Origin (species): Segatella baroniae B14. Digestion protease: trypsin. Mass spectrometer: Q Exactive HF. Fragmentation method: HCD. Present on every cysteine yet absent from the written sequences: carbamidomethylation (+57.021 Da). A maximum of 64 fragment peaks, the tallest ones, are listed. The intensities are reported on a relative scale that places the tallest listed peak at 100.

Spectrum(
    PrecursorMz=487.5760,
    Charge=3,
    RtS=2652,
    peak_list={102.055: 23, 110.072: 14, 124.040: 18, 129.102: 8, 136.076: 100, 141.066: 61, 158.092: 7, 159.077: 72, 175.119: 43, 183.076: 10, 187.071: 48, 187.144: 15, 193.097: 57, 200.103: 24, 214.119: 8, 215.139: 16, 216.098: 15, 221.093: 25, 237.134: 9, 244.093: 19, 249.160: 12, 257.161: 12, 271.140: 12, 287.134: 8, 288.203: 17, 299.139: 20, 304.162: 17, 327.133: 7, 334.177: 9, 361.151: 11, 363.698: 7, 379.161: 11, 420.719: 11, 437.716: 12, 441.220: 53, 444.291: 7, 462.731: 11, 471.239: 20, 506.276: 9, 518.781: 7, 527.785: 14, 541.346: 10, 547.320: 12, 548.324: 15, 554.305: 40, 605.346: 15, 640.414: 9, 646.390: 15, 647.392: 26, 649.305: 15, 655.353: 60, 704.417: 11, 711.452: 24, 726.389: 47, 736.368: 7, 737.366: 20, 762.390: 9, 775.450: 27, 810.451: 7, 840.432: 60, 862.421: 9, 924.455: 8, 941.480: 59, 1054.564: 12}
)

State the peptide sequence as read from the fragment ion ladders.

The precursor ion at m/z 487.5760 carries charge 3+, so its neutral mass is 1459.706 Da.

y ions read from the C-terminal end; the starting point is water plus a proton (19.018):
y1 175.119: +156.101 = R
y2 304.162: +129.043 = E
y3 441.220: +137.058 = H
y4 554.305: +113.085 = L/I
y5 655.353: +101.048 = T
y6 726.389: +71.036 = A
y7 840.432: +114.043 = N
y8 941.480: +101.048 = T
y9 1054.564: +113.084 = L/I
MH+ minus the last y ion: 406.15 = a stretch that the mass alone does not identify

The b ladder begins at 1.007 (a proton) and is read from the N-terminus:
b ion 187.071: +186.064 = tentatively W, or A + D, or E + G, order unknown
b ion 244.093: +57.022 = G

b 244.093 plus y 1054.564 differs from the neutral mass plus two protons by 163.06 = Y

Partial sequence: (186.064 Da)GYLTNATLHER. L is written for L/I.

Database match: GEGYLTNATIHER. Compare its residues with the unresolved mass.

186.064: GE, 186.064 by calculation
The whole peptide comes to 1459.706 Da, against 1459.706 measured.

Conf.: confident, 99%
Assignments:
ion	m/z
imm(E)	102.055
imm(H)	110.072
imm(Y)	136.076
y1-NH3+	158.092
a2+	159.077
y1+	175.119
b2+	187.071
int(LT-CO)	187.144
int(GY-CO)	193.097
int(LT)	215.139
a3+	216.098
int(GY)	221.093
b3+	244.093
y2-NH3+	287.134
y2+	304.162
int(GYL)	334.177
y6++	363.698
y7++	420.719
y3+	441.220
y8-NH3++	462.731
y8++	471.239
y9-H2O++	518.781
y9++	527.785
y4+	554.305
y5+	655.353
y6+	726.389
y7+	840.432
y8-NH3+	924.455
y8+	941.480
y9+	1054.564